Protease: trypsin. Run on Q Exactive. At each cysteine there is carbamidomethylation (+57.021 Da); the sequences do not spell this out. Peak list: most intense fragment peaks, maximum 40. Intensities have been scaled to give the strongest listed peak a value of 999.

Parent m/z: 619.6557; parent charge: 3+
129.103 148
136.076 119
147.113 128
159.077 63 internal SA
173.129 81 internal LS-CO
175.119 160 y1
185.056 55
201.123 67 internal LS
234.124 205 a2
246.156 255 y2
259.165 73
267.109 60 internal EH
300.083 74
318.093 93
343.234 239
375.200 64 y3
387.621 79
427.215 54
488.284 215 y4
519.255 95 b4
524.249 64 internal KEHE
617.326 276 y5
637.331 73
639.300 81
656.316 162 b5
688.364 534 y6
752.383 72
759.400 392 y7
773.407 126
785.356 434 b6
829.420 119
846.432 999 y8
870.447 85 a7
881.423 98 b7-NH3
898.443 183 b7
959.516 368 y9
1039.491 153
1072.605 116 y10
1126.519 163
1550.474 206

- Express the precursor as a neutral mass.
  Result 1855.945 Da; calc: (m/z − 1.00728) × 3.

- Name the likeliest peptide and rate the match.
  NFKEHELLSAAELEAR
Confidence: secure, 99%

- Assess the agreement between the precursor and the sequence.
  The mass error is +1.3 ppm, as the calculated m/z is 619.6549.

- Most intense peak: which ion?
  The peak at m/z 846.432 is assigned to y8, which represents the last 8 residues (SAAELEAR), charge 1+.

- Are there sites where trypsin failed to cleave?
  1; cleavage was missed after K3.

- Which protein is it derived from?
  phenylalanine--tRNA ligase (pheS, A0A0B7GVG9, Treponema phagedenis), residues 20 to 35.